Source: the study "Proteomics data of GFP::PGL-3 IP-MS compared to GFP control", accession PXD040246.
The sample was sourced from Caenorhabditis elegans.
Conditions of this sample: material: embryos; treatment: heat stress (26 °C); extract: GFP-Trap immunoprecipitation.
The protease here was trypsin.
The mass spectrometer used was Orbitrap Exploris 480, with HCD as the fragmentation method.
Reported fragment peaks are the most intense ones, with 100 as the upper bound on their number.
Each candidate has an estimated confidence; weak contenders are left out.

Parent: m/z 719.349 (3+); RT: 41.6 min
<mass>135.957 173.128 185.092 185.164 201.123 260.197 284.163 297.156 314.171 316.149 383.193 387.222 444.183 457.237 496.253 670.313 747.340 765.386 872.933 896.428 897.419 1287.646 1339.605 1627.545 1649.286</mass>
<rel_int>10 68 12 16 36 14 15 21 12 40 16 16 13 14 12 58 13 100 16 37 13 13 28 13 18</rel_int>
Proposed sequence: TVDVVTTTPAQM[Oxidation]MPTASSFR
How sure: very likely, 90%
Calculated monoisotopic mass: 2155.0289 Da | Backbone bonds with an ion: 6 of 19 | Protein: Uncharacterized protein (C08F8.3, S6FN37) | Residues: 298-317 | Neutral mass: 2155.025 Da | Order taken from the database: T1-V2, V4-T8, P9-M12, P14-A16, S17-R20
Ions assigned:
173.128: a2+
201.123: b2+
297.156: internal PAQ
314.171: internal VDV
316.149: b3+
383.193: y7++
496.253: y4+
670.313: y12++
765.386: y7+
896.428: y8+
1339.605: y12+